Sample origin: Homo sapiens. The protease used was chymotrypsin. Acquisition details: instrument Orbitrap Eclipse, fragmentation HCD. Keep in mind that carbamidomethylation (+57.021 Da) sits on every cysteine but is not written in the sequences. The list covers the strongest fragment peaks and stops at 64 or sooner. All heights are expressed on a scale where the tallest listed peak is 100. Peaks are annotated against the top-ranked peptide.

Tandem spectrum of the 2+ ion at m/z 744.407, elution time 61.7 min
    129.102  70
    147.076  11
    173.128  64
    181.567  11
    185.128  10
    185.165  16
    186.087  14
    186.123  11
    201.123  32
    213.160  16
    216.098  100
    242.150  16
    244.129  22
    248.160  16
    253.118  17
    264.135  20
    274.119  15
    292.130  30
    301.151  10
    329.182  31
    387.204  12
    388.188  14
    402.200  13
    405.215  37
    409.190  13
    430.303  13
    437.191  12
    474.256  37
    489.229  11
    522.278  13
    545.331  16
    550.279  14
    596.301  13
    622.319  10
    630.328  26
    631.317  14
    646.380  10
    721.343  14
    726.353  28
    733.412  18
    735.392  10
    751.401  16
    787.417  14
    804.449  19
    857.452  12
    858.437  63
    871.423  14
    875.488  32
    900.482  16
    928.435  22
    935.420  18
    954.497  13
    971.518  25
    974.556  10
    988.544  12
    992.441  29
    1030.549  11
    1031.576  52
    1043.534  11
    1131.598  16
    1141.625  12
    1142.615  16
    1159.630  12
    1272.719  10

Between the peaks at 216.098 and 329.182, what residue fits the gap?
They sit 113.084 apart, and that matches leucine or isoleucine (L/I) (residue mass 113.084).

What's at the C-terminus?
Leucine or isoleucine, written L/I.

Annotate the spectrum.
216.098 [b2+]; 1031.576 [y11+]; 875.488 [y9+]; 329.182 [b3+]; 804.449 [y8+]; 733.412 [y7+]; 242.150 [int VAA]; 1142.615 [y12-NH3+]; 545.331 [y5+]; 787.417 [y8-NH3+]; 596.301 [b6-NH3+]; 402.200 [int TN[Deamidated]GK]; 430.303 [y4+]; 1159.630 [y12+]; 1141.625 [y12-H2O+]; 1272.719 [y13+]; 301.151 [int N[Deamidated]GK]; 974.556 [y10+]; 646.380 [y6+]; 622.319 [b13++]

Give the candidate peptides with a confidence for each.
#1 TNLQGVAASTN[Deamidated]GKIL, 0.99

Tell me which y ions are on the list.
y4, y5, y6, y7, y8, y9, y10, y11, y12 and y13.